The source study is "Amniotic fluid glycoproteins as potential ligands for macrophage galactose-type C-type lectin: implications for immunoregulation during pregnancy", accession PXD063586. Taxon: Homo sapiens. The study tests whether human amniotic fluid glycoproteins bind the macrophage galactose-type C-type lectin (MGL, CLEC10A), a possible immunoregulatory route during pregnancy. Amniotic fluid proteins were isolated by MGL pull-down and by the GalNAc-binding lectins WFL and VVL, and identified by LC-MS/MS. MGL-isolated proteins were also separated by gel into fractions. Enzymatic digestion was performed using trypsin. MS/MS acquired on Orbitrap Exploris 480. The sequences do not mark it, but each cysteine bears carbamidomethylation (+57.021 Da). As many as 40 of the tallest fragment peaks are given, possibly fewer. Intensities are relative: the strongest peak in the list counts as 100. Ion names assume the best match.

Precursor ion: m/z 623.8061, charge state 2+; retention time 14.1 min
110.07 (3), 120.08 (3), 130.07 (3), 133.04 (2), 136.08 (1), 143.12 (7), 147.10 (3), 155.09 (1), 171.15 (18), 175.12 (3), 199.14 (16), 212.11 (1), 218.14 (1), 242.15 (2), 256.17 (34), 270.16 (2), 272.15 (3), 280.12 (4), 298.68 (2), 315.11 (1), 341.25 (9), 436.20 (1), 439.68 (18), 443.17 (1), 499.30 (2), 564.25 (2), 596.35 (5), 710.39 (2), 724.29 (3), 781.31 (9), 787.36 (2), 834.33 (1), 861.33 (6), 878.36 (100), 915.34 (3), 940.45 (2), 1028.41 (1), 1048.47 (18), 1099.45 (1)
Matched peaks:
- 133.04: immonium C(cam)
- 171.15: a2
- 175.12: y1
- 199.14: b2
- 256.17: b3
- 315.11: internal-PGC
- 436.20: y3
- 439.68: y7++
- 443.17: internal-PGCQ
- 564.25: y4
- 724.29: y5
- 781.31: y6
- 861.33: y7-NH3
- 878.36: y7
- 1048.47: y9
Proposed peptide: VVGIPGCQTCR
Assignment confidence: confident, 99%
Modifications: only the fixed ones
Matched intensity: 78%
Backbone bonds with an ion: 8 of 10
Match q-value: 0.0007
Species: Homo sapiens
Neutral mass: 1245.598 Da
Order not shown by the fragments: T9-C10